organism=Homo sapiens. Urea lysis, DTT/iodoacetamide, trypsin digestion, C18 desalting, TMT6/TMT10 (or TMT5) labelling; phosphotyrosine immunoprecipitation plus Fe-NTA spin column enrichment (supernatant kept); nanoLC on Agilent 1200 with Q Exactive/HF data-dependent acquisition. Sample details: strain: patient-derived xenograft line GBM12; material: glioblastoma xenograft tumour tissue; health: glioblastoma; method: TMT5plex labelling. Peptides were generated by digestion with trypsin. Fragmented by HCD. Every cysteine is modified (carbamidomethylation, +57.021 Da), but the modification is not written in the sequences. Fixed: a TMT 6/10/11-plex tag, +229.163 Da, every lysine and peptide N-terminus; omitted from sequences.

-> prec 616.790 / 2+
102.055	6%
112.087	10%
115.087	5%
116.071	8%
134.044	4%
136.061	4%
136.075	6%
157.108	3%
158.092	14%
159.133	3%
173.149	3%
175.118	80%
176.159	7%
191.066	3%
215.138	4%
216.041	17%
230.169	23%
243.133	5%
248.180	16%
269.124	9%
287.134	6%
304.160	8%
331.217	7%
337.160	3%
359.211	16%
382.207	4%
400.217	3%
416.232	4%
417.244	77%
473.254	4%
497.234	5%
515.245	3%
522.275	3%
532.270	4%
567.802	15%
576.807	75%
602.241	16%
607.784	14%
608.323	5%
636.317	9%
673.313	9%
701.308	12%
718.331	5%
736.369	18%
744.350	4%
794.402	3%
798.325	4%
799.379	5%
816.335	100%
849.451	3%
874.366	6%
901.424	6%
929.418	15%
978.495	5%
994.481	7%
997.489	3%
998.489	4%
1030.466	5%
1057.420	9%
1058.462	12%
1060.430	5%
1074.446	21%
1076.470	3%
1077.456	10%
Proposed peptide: EY(+79.97)VDLER [high, 99%]
Mods: phosphorylation on Y2
Theoretical neutral mass: 1231.5689 Da
Intensity explained: 65%
Bond coverage: 6 of 6
From protein: Core-binding factor subunit beta (CBFB, Q13951)
Organism: Homo sapiens
Observed mass: 1231.565 Da
Order taken from the database: none
Fragment assignments:
  175.118 y1
  304.160 y2
  417.244 y3
  532.270 y4
  874.366 y6
  359.211 b1
  602.241 b2
  701.308 b3
  816.335 b4
  929.418 b5
  1058.462 b6
  157.108 y1-H2O
  158.092 y1-NH3
  287.134 y2-NH3
  400.217 y3-NH3
  515.245 y4-NH3
  798.325 b4-H2O
  331.217 a1
  673.313 a3
  901.424 a5
  1030.466 a6
  567.802 precursor-H3PO4 2+
  607.784 precursor-H2O 2+
  215.138 LE-CO internal
  243.133 LE internal
  102.055 imm. E
  112.087 imm. R-NH3
  136.075 imm. Y
  216.041 imm. Y(ph)
  230.169 intact tag